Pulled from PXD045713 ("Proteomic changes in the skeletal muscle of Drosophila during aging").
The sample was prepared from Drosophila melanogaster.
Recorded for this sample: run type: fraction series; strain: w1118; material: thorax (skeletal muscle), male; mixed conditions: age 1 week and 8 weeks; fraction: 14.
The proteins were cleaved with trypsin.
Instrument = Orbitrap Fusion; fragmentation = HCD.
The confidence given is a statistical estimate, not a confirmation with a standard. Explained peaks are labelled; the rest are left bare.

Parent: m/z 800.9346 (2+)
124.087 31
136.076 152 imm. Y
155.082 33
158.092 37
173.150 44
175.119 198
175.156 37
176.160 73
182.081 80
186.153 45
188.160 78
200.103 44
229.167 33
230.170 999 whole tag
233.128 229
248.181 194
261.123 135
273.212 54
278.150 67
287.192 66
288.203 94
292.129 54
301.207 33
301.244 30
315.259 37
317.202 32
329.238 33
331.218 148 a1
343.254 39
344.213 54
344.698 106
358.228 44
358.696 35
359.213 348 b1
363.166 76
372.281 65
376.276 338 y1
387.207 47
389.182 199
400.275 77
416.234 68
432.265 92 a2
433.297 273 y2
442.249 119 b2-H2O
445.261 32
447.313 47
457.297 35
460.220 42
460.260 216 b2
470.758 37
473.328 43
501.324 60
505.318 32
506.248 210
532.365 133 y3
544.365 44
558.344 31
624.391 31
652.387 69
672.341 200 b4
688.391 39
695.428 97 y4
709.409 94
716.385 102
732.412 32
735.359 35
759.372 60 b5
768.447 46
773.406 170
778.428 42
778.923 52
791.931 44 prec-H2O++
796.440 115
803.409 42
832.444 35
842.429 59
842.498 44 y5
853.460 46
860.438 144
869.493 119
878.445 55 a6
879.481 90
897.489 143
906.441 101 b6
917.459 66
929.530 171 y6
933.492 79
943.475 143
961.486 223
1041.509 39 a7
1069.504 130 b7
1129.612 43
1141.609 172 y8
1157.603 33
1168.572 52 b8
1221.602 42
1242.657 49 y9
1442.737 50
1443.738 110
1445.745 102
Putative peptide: (+229.16)-ETPDSFYVGK(+229.16) [very high, 99%]
Mods: a TMT 6/10/11-plex tag on the N-terminus and a TMT 6/10/11-plex tag on K10 | Elemental formula: C68[13C]8H115N13[15N]2O22 | Matched intensity: 42% | Residues the ladder does not order: P3-D4